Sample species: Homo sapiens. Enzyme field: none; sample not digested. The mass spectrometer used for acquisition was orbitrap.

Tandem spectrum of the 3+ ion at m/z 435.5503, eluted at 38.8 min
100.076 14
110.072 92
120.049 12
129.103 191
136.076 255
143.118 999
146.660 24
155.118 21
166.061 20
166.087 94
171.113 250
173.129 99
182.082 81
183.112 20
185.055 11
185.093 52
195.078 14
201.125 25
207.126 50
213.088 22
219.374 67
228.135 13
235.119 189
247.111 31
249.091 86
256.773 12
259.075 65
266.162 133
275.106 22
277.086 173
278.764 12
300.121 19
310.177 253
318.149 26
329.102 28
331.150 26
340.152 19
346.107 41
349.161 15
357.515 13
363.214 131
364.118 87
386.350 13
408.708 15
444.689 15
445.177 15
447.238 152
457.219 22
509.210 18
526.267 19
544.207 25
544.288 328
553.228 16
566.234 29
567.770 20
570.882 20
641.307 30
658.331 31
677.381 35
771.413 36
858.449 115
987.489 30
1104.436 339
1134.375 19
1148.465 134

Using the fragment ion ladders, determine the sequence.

Precursor (3+) at m/z 435.5503: neutral mass 1303.629 Da.

Take water plus a proton (19.018) as the start and read the y series from the C-terminus:
y1 182.082: +163.064 = Y
y2 310.177: +128.095 = K
y3 447.238: +137.061 = H
y4 544.288: +97.050 = P
y5 658.331: +114.043 = N
y6 771.413: +113.082 = L/I
y7 858.449: +87.036 = S
y8 987.489: +129.040 = E
From: last y ion; to: whole peptide (MH+); difference: 317.15 = a stretch that the mass alone does not identify

b fragments, read from the N-terminus, starting with one proton (1.007):
b2 171.113: +170.106 = a gap (could be A + V, or G + L/I, in either order)
b3 318.149: +147.036 = M(+15.99)

Reading, N- to C-terminus: (170.106 Da)M[+15.9949]ESLNPHKY (unresolved stretches are given as masses). L stands for leucine or isoleucine, which have the same mass.

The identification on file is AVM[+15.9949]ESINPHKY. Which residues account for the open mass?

170.106 Da is AV, whose residues add up to 170.106.
Total: 1303.623 Da calculated, 1303.629 Da from the precursor.

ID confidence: very high, 99%
Ion assignments:
110.072	H immonium
136.076	Y immonium
143.118	a2
171.113	b2
173.129	internal SI-28
182.082	y1
183.112	internal SI-18
201.125	internal SI
207.126	internal PH-28
228.135	internal IN
235.119	internal PH
247.111	internal VM[+15.9949]
249.091	internal M[+15.9949]E-28
259.075	internal M[+15.9949]E-18
266.162	internal HK
277.086	internal M[+15.9949]E
310.177	y2
318.149	b3
346.107	internal M[+15.9949]ES-18
349.161	internal NPH
363.214	internal PHK
364.118	internal M[+15.9949]ES
447.238	y3
544.288	y4
567.770	y9^2+
641.307	y5-17
658.331	y5
771.413	y6
858.449	y7
987.489	y8